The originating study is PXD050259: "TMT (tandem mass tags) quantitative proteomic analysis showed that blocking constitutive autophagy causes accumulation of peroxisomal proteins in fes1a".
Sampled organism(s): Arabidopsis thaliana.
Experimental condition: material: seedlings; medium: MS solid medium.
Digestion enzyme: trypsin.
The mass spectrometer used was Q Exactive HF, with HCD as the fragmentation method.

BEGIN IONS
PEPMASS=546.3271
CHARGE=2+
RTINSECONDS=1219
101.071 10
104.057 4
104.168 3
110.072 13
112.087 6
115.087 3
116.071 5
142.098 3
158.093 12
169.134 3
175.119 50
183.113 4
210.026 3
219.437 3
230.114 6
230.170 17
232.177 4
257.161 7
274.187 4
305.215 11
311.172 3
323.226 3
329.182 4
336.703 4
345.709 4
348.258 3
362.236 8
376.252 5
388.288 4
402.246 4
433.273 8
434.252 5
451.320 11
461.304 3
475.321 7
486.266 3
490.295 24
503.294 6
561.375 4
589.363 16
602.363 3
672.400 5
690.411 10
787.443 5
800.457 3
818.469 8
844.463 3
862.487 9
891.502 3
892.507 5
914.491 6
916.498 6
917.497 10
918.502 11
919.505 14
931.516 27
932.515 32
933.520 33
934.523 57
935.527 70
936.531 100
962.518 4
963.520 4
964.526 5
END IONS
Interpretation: (tmtpro)-GQVTQVR
ID confidence: 99%
Formula: C40[13C]7H83N13[15N]2O14; Calculated monoisotopic mass: 1090.6419 Da; Observed mass: 1090.640 Da
Annotation:
| m/z | ion |
|---|---|
| 101.071 | Q immonium |
| 112.087 | R-17 immonium |
| 158.093 | y1-17 |
| 175.119 | y1 |
| 257.161 | y2-17 |
| 274.187 | y2 |
| 305.215 | whole tag |
| 311.172 | internal QVT-18 |
| 329.182 | internal QVT |
| 362.236 | b1 |
| 402.246 | y3 |
| 486.266 | y4-17 |
| 490.295 | b2 |
| 503.294 | y4 |
| 589.363 | b3 |
| 602.363 | y5 |
| 672.400 | b4-18 |
| 690.411 | b4 |
| 800.457 | b5-18 |
| 818.469 | b5 |